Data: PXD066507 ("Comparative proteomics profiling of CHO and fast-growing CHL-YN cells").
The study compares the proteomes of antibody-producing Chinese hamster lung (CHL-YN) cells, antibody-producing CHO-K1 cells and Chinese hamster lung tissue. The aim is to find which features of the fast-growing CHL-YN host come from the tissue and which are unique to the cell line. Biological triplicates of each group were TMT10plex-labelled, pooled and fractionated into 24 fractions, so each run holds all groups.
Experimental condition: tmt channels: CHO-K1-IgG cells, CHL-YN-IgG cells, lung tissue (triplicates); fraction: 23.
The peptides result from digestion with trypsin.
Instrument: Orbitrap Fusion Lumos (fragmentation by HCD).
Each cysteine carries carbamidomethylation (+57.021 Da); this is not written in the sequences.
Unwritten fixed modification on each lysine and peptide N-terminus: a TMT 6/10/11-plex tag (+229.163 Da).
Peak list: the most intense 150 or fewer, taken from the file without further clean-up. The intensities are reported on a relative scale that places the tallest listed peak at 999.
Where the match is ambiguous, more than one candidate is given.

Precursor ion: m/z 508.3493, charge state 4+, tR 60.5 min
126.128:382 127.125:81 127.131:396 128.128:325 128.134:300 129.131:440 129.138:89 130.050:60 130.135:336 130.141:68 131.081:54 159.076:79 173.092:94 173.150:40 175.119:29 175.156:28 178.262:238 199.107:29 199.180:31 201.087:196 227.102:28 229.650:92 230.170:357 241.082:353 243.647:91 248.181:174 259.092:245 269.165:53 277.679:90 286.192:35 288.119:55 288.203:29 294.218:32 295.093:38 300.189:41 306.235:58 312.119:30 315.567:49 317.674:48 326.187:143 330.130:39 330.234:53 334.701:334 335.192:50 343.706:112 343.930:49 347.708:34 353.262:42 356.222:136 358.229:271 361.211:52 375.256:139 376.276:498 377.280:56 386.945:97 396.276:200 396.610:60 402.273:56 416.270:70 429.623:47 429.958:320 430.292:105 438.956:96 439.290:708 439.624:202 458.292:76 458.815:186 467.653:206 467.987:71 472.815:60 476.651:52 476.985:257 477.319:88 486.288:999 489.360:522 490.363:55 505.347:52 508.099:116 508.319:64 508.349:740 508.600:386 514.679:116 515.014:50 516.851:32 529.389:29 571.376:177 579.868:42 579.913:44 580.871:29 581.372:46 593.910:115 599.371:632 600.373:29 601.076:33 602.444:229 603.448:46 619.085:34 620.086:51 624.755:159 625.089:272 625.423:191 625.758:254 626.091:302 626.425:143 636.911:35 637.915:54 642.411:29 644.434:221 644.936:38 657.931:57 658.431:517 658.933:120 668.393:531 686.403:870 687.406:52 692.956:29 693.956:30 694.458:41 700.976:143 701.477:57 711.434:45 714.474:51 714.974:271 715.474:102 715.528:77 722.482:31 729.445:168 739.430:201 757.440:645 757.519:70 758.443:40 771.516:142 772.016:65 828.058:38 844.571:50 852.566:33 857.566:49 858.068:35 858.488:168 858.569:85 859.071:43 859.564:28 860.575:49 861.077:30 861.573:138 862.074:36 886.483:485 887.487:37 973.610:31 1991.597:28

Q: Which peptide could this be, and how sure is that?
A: KKLEELLIK (98%)

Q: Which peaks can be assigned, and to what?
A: 126.128 reporter ion, 127.125 reporter ion, 127.131 reporter ion, 128.128 reporter ion, 128.134 reporter ion, 129.131 reporter ion, 129.138 reporter ion, 130.135 reporter ion, 130.141 reporter ion, 230.170 cleaved tag, 294.218 b1 2+, 315.567 b2 3+, 353.262 b3 3+, 376.276 y1, 377.280 y1 iso1, 396.276 b4 3+, 396.610 b4 3+ iso1, 439.290 b5 3+, 439.624 b5 3+ iso1, 476.985 b6 3+, 477.319 b6 3+ iso1, 489.360 y2, 490.363 y2 iso1, 508.349 precursor 4+, 508.600 precursor 4+ iso1, 514.679 b7 3+, 515.014 b7 3+ iso1, 529.389 b3 2+, 593.910 b4 2+, 602.444 y3, 603.448 y3 iso1, 658.431 b5 2+, 658.933 b5 2+ iso1, 714.974 b6 2+, 715.474 b6 2+ iso1, 715.528 y4, 722.482 y8 2+, 771.516 b7 2+, 772.016 b7 2+ iso1, 828.058 b8 2+, 844.571 y5, 973.610 y6

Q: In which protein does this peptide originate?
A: Transcription elongation factor SPT6 (Supt6h, G3IGH6), residues 1440 to 1448; the same sequence is also encoded elsewhere (other genes: 4).